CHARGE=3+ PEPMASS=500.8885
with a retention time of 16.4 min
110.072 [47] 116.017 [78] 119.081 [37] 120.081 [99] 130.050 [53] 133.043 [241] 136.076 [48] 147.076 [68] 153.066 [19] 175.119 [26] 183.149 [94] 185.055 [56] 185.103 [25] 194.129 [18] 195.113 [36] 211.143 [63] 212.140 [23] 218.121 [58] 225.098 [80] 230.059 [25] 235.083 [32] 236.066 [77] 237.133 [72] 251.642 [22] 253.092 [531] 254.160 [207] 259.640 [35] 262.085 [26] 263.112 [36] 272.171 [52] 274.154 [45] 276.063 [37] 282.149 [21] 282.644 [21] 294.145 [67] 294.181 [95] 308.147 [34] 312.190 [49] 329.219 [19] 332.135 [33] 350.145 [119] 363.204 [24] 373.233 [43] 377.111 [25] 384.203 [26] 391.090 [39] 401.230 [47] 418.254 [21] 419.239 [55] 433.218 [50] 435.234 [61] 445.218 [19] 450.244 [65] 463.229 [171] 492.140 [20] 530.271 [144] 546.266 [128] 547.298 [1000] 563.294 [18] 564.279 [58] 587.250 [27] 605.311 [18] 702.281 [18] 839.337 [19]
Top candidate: DHPLTC[+57.0215]DDPRFQ [firm, 99%]
Chemical formula: C63H93N19O22S | Precursor mass error: -1.8 ppm | Share of listed intensity explained: 79% | Measured neutral mass: 1499.644 Da | Residues whose order the peaks leave open: D1-H2, C6-D7
Explained peaks:
y4 547.298
b2 253.092
imm(C(cam)) 133.043
PR internal 254.160
b4 463.229
y4-NH3 530.271
b5-H2O 546.266
b3 350.145
imm(F) 120.081
PLT-H2O internal 294.181
PL-CO internal 183.149
a2 225.098
y1 147.076
y2 294.145
y3 450.244
PL internal 211.143
a4 435.234
b5 564.279
y1-NH3 130.050
y3-NH3 433.218
PLT internal 312.190
imm(H) 110.072
PRF internal 401.230
y4++ 274.154
C[+57.0215]DD internal 391.090
C[+57.0215]D internal 276.063
b3-H2O 332.135
b2-H2O 235.083
PLTC[+57.0215]D internal 587.250
TC[+57.0215] internal 262.085
TC[+57.0215]D internal 377.111
b5++ 282.644
TC[+57.0215]DD internal 492.140
b4-H2O 445.218
b7 839.337

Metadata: The specimen is from Homo sapiens. Peptides were generated by digestion with trypsin. Acquisition: HCD on Q Exactive.